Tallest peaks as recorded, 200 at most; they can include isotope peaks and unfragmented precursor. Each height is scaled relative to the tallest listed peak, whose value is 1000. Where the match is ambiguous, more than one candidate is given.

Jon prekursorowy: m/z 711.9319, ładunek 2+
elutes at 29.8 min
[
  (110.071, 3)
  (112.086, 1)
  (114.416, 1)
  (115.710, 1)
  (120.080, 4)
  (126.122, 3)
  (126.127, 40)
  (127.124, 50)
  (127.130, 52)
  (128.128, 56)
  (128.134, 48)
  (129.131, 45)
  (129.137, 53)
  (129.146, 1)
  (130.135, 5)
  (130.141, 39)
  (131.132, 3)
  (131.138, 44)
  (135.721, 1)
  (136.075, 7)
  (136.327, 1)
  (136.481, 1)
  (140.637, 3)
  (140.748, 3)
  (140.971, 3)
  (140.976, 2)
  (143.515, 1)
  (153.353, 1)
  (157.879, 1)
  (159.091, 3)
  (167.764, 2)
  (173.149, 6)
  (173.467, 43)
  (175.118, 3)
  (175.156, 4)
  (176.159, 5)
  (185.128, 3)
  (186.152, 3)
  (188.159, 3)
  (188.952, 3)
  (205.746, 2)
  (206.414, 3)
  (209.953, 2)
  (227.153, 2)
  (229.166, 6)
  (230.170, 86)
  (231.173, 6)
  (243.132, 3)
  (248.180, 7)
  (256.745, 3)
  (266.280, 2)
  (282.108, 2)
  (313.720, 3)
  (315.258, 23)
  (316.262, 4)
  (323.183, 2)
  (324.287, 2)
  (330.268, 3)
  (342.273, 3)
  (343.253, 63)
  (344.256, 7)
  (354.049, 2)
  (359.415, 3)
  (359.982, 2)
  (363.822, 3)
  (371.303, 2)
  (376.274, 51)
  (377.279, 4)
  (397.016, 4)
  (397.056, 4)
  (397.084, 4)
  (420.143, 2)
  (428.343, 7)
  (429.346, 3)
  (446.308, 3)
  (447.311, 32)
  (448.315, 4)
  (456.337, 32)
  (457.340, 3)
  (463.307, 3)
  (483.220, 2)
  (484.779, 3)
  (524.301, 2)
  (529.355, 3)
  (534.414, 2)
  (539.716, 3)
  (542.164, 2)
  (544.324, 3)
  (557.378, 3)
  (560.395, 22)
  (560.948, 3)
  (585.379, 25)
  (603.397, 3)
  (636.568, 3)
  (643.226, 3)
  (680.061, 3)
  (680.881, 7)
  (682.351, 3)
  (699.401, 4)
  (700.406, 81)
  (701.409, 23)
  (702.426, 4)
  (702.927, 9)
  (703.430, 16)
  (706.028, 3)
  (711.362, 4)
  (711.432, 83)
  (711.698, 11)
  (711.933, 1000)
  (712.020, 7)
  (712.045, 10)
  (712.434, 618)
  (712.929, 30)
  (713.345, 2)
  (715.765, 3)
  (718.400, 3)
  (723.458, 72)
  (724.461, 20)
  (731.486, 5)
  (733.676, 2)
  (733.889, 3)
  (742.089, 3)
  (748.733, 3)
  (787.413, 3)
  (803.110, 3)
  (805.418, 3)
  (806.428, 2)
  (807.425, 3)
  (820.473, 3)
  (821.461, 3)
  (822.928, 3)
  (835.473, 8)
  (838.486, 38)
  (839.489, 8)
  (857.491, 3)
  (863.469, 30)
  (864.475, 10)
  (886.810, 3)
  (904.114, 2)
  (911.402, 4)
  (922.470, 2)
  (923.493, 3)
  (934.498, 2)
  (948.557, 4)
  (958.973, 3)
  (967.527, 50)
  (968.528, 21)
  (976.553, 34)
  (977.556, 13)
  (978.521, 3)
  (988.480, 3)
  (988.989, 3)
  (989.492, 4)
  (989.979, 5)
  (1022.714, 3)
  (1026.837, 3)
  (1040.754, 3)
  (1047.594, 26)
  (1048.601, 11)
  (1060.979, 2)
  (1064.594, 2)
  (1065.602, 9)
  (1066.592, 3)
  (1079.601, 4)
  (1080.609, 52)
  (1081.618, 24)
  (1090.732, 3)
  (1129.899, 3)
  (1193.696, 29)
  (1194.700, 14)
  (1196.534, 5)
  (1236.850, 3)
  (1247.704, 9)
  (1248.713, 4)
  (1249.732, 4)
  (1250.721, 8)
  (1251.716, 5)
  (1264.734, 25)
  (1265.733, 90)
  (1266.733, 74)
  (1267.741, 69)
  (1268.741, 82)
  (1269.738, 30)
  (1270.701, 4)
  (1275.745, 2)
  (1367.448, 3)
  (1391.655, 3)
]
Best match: (+229.16)-LIEDYLAK(+229.16) (99%)
Modifications: a TMT 6/10/11-plex tag on the N-terminus and a TMT 6/10/11-plex tag on K8; Elemental formula: C61[13C]8H113N11[15N]2O18; Explained intensity: 76%; Backbone bonds with an ion: 7 of 7; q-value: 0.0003; From protein: Trafficking protein particle complex subunit BET3 (CTHT_0047240, G0S9U8); Taxon: Chaetomium thermophilum
Ion assignments: 376.274 (y1); 447.311 (y2); 560.395 (y3); 723.458 (y4); 838.486 (y5); 967.527 (y6); 1080.609 (y7); 343.253 (b1); 456.337 (b2); 585.379 (b3); 700.406 (b4); 863.469 (b5); 976.553 (b6); 1047.594 (b7); 820.473 (y5-H2O); 821.461 (y5-NH3); 315.258 (a1); 428.343 (a2); 835.473 (a5); 948.557 (a6); 702.927 (parent-H2O++); 711.933 (parent++); 185.128 (int. LA); 243.132 (int. IE); 136.075 (imm Y); 230.170 (intact tag); 126.122 (reporter ion); 126.127 (reporter ion); 127.124 (reporter ion); 127.130 (reporter ion); 128.128 (reporter ion); 128.134 (reporter ion); 129.131 (reporter ion); 129.137 (reporter ion); 129.146 (reporter ion); 130.135 (reporter ion); 130.141 (reporter ion); 131.132 (reporter ion); 131.138 (reporter ion); 231.173 (intact tag iso1); 316.262 (a1 iso1); 344.256 (b1 iso1); 377.279 (y1 iso1); 429.346 (a2 iso1); 448.315 (y2 iso1); 457.340 (b2 iso1); 701.409 (b4 iso1); 703.430 (parent-H2O++ iso1); 712.434 (parent++ iso1); 712.929 (parent++ iso2); 724.461 (y4 iso1); 839.489 (y5 iso1); 864.475 (b5 iso1); 968.528 (y6 iso1); 977.556 (b6 iso1); 1048.601 (b7 iso1); 1081.618 (y7 iso1)

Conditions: The sample comes from Thermochaetoides thermophila. The sample: strain: CGMCC 3.17990; material: mycelium; medium: CCM medium; time: 3 days growth; temperature: 30, 50 and 55 °C mixed in one TMT set; fraction: 4. The digestion used trypsin. Spectra from Q Exactive Plus, fragmentation method HCD.